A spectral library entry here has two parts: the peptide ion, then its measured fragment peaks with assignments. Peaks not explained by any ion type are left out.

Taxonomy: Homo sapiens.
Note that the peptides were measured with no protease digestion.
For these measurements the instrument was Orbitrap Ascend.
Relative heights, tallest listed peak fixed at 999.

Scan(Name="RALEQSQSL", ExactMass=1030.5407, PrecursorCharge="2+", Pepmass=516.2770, peaks=[(132.102, 221, "y1"), (198.088, 84, "int(QS-H2O)"), (201.123, 80, "y2-H2O"), (215.139, 84, "int(LE-CO)"), (216.098, 105, "int(QS)"), (219.134, 443, "y2"), (243.134, 77, "int(LE)"), (299.669, 51, "b5++"), (329.183, 77, "y3-H2O"), (334.180, 164, "b6-H2O++"), (341.230, 153, "b3"), (470.272, 351, "b4"), (570.337, 47, "a5"), (598.331, 627, "b5"), (657.370, 84, "a6"), (667.353, 129, "b6-H2O"), (685.364, 402, "b6"), (785.430, 259, "a7"), (795.411, 119, "b7-H2O"), (813.422, 999, "b7"), (872.456, 85, "a8"), (882.443, 299, "b8-H2O"), (900.453, 628, "b8")])
Reliability: 0.99

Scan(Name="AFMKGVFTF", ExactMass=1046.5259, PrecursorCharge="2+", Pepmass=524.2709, peaks=[(120.081, 999, "imm. F"), (166.086, 411, "y1"), (191.118, 396, "a2"), (219.113, 74, "b2"), (249.123, 132, "y2-H2O"), (260.143, 43, "int(MK)"), (267.134, 257, "y2"), (304.166, 49, "int(GVF)"), (405.212, 48, "int(GVFT)"), (416.231, 66, "int(MKGV)"), (432.261, 124, "int(KGVF)"), (606.343, 49, "a6"), (634.339, 196, "b6"), (680.375, 46, "y6-H2O"), (698.389, 107, "y6"), (753.413, 47, "a7"), (781.407, 380, "b7"), (811.417, 142, "y7-H2O"), (829.429, 373, "y7"), (864.442, 140, "b8-H2O"), (882.454, 188, "b8"), (958.482, 64, "y8-H2O")])
Reliability: 0.99

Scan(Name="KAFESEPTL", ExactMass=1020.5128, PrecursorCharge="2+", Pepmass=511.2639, peaks=[(120.081, 137, "imm. F"), (132.102, 247, "y1"), (215.139, 50, "y2-H2O"), (233.150, 166, "y2"), (312.192, 175, "y3-H2O"), (330.203, 300, "y3"), (476.251, 76, "b4"), (493.192, 57, "int(FESE)"), (545.271, 61, "b5-H2O"), (563.286, 58, "b5"), (664.332, 85, "a6"), (674.315, 202, "b6-H2O"), (692.326, 999, "b6"), (789.381, 56, "b7"), (862.435, 51, "a8"), (872.419, 275, "b8-H2O"), (890.425, 592, "b8")])
Reliability: 0.99

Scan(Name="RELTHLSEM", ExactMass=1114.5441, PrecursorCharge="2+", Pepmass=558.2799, peaks=[(110.071, 103, "imm. H"), (261.090, 113, "y2-H2O"), (366.133, 61, "y3"), (375.717, 196, "b6++"), (410.228, 238, "b7-H2O++"), (483.752, 302, "b8++"), (500.284, 125, "b4"), (609.343, 44, "a5"), (637.342, 999, "b5"), (722.432, 161, "a6"), (750.428, 275, "b6"), (837.459, 510, "b7"), (948.488, 553, "b8-H2O")])
Reliability: 0.99